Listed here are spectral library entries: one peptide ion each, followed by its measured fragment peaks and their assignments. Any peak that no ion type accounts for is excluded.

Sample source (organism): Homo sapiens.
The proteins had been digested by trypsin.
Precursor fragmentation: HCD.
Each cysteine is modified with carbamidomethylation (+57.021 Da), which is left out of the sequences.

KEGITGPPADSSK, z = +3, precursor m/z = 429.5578
peak 102.055 / 8 (imm. E)
peak 129.102 / 52 (y1-18)
peak 130.086 / 13 (y1-17)
peak 147.113 / 16 (y1)
peak 256.148 / 6 (b5-18^2)
peak 258.145 / 3 (b2)
peak 284.124 / 10 (internal-PAD)
peak 302.651 / 6 (y6^2)
peak 315.166 / 5 (b3)
peak 321.176 / 14 (y3)
peak 351.177 / 15 (y7^2)
peak 371.155 / 8 (internal-PADS)
peak 436.203 / 12 (y4)
peak 507.241 / 12 (y5)
peak 511.288 / 4 (b5-18)
peak 558.327 / 11 (a6)
peak 568.309 / 17 (b6-18)
peak 586.321 / 53 (b6)
peak 604.294 / 100 (y6)
peak 701.346 / 6 (y7)
Reliability: high, 99%